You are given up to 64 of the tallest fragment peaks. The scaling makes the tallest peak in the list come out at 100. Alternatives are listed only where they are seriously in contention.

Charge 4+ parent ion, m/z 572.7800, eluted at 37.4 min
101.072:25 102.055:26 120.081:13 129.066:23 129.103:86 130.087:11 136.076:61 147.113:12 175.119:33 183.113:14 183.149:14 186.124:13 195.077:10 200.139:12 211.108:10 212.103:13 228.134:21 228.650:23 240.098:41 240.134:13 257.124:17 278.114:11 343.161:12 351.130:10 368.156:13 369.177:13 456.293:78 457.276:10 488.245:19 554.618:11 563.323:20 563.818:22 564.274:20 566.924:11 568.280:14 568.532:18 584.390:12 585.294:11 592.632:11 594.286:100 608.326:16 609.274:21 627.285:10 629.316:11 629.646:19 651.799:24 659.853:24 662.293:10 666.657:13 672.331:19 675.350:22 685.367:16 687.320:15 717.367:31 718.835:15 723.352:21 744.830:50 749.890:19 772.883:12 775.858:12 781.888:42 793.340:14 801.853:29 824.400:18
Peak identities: a1+ at 101.072, E immonium at 102.055, y1+ at 175.119, y4++ at 228.650, b2-NH3+ at 240.098, b2+ at 257.124, int(NVE) at 343.161, b3-NH3+ at 368.156, y4+ at 456.293, y14+++ at 554.618, p-H2O++++ at 568.280, p-NH3++++ at 568.532, y5+ at 584.390, y15+++ at 592.632, b5-H2O+ at 609.274, b5+ at 627.285, y11++ at 659.853, y12-CH4SO++ at 685.367, y12++ at 717.367, y13-CH4SO++ at 749.890, y13-H2O++ at 772.883, y13++ at 781.888
Putative peptide: QQQQNVEDAMKEM(+15.99)QKPLAR
Conf.: 60%
Alternative assignments: QQQQNVEDAM(+15.99)KEMQKPLAR (confidence 30%)
The peaks do not settle the modification site.
From protein: BUD13 homolog (BUD13, Q9BRD0)
Position in protein: 506-524
Neutral mass: 2287.091 Da

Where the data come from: The sample was taken from Homo sapiens. The sample: strain: K562; material: nuclear fraction; extract: total protein; method: nanoLC-MS/MS Q Exactive Plus, data-dependent. The peptides result from digestion with trypsin. The peptide ions were fragmented by HCD.